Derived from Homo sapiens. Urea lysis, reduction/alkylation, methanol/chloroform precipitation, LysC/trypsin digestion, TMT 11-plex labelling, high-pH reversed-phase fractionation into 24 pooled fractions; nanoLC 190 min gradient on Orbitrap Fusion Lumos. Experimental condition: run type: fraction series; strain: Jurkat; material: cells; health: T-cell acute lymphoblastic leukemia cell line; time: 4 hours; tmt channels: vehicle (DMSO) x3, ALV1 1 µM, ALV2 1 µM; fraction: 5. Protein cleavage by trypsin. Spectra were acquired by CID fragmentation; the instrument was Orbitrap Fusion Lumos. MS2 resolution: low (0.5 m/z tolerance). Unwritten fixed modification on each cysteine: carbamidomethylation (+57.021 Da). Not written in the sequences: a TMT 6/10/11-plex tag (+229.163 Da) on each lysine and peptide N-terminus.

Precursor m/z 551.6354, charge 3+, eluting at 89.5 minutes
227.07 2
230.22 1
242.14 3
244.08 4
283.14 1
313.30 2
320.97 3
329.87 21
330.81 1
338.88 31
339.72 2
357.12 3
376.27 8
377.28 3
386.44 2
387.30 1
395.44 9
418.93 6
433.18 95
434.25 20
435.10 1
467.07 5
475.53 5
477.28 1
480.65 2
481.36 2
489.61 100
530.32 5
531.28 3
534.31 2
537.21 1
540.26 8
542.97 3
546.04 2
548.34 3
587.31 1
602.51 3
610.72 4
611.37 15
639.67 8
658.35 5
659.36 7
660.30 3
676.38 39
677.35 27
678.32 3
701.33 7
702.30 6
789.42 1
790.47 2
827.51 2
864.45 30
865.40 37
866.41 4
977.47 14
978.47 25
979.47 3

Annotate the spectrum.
[(489.61, "b6^2"), (433.18, "y2"), (676.38, "y4"), (338.88, "y4^2"), (864.45, "b5"), (329.87, "y4-18^2"), (434.25, "y2 iso1"), (977.47, "b6"), (395.44, "y5^2"), (639.67, "b9^2"), (376.27, "y1"), (701.33, "b4"), (659.36, "y4-17"), (530.32, "y3-18"), (658.35, "y4-18"), (610.72, "b8^2"), (548.34, "y3"), (660.30, "y4-17 iso1"), (587.31, "b3"), (789.42, "y5")]

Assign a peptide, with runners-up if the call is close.
1. DIENYIQDGK, probability 99%

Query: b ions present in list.
b3, b4, b5, b6, b8 and b9.

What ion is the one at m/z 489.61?
Ion: b6^2. m/z: 489.61. Corresponds to the first 6 residues (DIENYI), charge 2+.

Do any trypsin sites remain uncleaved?
None were missed.